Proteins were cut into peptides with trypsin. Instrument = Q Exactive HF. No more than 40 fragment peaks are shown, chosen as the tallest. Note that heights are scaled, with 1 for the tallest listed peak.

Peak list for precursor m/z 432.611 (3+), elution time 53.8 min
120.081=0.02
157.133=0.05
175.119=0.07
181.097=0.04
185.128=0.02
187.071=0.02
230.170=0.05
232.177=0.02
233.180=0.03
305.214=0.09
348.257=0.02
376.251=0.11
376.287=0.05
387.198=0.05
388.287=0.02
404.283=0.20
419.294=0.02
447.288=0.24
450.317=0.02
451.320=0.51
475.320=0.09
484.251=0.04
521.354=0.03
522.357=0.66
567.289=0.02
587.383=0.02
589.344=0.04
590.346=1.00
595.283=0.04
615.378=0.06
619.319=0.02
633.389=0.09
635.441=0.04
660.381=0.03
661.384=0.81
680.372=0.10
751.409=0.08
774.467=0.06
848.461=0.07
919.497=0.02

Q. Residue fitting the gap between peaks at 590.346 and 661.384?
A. Measured gap 71.038 versus residue mass 71.037: a match to alanine (A).

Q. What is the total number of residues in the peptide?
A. Residue count: 7.

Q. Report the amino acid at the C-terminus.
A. Lysine, symbol K.

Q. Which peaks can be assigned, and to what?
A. y1+ +K(tmtpro) at 451.320; y2+ +A at 522.357; y3+ +L at 635.441; b1+ +(tmtpro)-V at 404.283; b2+ +A at 475.320; b3+ +D at 590.346; b4+ +A at 661.384; b5+ +L at 774.467; a1+ at 376.287; a4+ at 633.389; internal AL-CO at 157.133; internal AL at 185.128; internal AD at 187.071; whole tag at 305.214

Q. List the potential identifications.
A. {"(tmtpro)-VADALAK(tmtpro)": "99%"}

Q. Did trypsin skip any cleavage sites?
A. No site was missed.

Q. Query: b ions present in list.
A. b1, b2, b3, b4 and b5.